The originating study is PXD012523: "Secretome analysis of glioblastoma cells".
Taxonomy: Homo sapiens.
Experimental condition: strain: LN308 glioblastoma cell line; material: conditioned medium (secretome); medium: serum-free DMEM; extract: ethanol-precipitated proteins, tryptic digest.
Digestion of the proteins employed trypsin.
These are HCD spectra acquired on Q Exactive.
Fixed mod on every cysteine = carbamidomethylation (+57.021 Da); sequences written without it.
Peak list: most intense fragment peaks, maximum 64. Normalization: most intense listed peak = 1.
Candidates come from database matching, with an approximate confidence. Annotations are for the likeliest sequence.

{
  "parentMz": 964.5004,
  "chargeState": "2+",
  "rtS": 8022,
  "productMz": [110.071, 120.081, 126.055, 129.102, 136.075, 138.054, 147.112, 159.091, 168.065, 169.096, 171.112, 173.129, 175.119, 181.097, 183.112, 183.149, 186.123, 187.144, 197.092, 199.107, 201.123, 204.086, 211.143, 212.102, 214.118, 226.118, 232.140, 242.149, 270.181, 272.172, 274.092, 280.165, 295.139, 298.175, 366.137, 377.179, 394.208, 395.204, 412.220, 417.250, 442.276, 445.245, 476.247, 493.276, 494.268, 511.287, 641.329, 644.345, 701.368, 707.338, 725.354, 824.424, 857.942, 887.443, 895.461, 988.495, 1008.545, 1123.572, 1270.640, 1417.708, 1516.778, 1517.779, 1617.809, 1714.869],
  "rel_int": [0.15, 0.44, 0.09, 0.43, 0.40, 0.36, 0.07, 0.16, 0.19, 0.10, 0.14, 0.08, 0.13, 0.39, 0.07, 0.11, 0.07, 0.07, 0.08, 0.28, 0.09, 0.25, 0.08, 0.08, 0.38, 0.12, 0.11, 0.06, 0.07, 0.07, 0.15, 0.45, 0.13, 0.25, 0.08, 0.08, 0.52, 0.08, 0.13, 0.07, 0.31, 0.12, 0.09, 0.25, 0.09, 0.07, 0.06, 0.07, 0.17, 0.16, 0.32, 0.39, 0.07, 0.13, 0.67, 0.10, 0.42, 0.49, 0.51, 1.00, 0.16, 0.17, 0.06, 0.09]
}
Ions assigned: 175.119 (y(1)+) | 232.140 (y(2)+) | 442.276 (y(4)+) | 725.354 (y(7)+) | 824.424 (y(8)+) | 895.461 (y(9)+) | 1008.545 (y(10)+) | 1123.572 (y(11)+) | 1270.640 (y(12)+) | 1417.708 (y(13)+) | 1516.778 (y(14)+) | 1714.869 (y(16)+) | 857.942 (y(16)++) | 214.118 (b(2)+) | 412.220 (b(4)+) | 511.287 (b(5)+) | 197.092 (b(2)-NH3+) | 394.208 (b(4)-H2O+) | 493.276 (b(5)-H2O+) | 641.329 (b(6)-NH3+) | 186.123 (a(2)+) | 171.112 (internal AV) | 173.129 (internal TV-CO) | 181.097 (internal PT-H2O) | 183.112 (internal TV-H2O) | 183.149 (internal PL-CO) | 199.107 (internal PT) | 201.123 (internal TV) | 211.143 (internal PL) | 212.102 (internal NP) | 280.165 (internal PTV-H2O) | 298.175 (internal PTV) | 445.245 (internal PTVF) | 707.338 (internal PTVFFD) | 120.081 (imm F) | 1517.779 (y(14)+ isotope)
Possible peptides:
- VNPTVFFDIAVD(-h2o)GEPLGR, 80%
- VNPTVFFDIAVDGE(-h2o)PLGR, 10%
Source protein: Peptidyl-prolyl cis-trans isomerase A (PPIA, P62937)
Protein positions: 2-19
Precursor neutral mass: 1926.986 Da